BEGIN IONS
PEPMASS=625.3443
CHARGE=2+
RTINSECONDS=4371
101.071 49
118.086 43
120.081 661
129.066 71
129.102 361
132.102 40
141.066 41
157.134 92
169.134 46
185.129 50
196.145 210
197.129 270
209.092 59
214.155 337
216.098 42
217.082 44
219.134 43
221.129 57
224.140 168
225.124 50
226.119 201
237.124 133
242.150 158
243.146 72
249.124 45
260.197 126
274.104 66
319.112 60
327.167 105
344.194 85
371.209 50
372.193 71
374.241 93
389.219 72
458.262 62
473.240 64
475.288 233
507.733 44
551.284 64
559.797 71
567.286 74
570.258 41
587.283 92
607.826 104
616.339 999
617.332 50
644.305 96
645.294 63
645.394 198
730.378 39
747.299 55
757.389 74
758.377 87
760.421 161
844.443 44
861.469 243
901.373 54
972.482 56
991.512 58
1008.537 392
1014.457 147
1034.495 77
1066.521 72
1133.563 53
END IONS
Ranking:
1. QLFTDGITNKL [99%]
PTMs: none; Formula: C56H92N14O18; Theoretical neutral mass: 1248.6714 Da; Error: +2.1 ppm; Backbone bonds with an ion: 8 of 10; Protein match: Ethanolamine kinase 1 (ETNK1, Q9HBU6); Measured neutral mass: 1248.674 Da
Peak labels: 132.102 y1 +L, 260.197 y2 +K, 374.241 y3 +N, 475.288 y4 +T, 645.394 y6 +GI, 760.421 y7 +D, 861.469 y8 +T, 1008.537 y9 +F, 242.150 b2 +QL, 389.219 b3 +F, 559.797 b10++, 458.262 y4-NH3, 844.443 y8-NH3, 991.512 y9-NH3, 224.140 b2-H2O, 225.124 b2-NH3, 371.209 b3-H2O, 372.193 b3-NH3, 473.240 b4-NH3, 587.283 b5-H2O, 644.305 b6-H2O, 645.294 b6-NH3, 757.389 b7-H2O, 758.377 b7-NH3, 972.482 b9-H2O, 551.284 b10-NH3++, 101.071 a1, 214.155 a2, 616.339 prec-H2O++, 216.098 TN internal, 217.082 TD internal, 221.129 FT-CO internal, 243.146 NK internal, 249.124 FT internal, 274.104 TDG internal, 344.194 TNK internal, 120.081 immonium F

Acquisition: Source organism: Homo sapiens. Sample conditions: run type: fraction series; strain: SK-N-MC expressing HLA-A*02:01; material: cells; health: Ewing sarcoma; treatment: interferon gamma; dose: 100 IU/mL; time: 24 h; extract: HLA class I peptides (bb7.2 immunoprecipitation); fraction: 4. The analysis was done without digesting the sample with a protease. Which instrument and fragmentation? Orbitrap Fusion and HCD.